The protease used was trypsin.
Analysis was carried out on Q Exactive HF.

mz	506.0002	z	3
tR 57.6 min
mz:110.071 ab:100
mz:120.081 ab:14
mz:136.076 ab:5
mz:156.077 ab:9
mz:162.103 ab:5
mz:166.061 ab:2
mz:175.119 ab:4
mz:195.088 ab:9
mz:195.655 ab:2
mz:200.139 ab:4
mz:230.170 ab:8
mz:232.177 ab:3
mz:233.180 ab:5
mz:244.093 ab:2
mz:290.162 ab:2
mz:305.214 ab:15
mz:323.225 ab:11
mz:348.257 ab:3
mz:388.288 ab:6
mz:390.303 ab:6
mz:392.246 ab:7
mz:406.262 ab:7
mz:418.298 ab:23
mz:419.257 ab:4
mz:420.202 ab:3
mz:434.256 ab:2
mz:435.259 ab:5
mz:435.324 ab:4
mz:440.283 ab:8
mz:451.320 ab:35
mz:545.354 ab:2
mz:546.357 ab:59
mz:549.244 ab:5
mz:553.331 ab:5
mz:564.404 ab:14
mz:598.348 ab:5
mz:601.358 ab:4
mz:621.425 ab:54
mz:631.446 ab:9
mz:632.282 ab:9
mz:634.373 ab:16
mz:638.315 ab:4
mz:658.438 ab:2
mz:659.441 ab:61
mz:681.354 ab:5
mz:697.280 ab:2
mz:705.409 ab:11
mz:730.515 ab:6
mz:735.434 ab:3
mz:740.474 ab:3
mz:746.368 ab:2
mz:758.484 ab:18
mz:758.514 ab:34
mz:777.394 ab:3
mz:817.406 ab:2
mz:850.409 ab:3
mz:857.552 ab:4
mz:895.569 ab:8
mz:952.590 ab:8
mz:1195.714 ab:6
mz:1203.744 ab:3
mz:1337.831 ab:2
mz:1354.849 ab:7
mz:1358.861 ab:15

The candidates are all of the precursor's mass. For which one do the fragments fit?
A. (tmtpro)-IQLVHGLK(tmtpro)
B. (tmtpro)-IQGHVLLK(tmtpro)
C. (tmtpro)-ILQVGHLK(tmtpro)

Select A ((tmtpro)-IQLVHGLK(tmtpro)).

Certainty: high, 99%
Fragment annotation:
110.071,Imm-H
195.088,int HG
305.214,intact tag
390.303,a1
418.298,b1
451.320,y1
546.357,b2
564.404,y2
621.425,y3
631.446,a3
659.441,b3
730.515,a4
740.474,y4-H2O
758.484,y4
758.514,b4
857.552,y5
895.569,b5
952.590,b6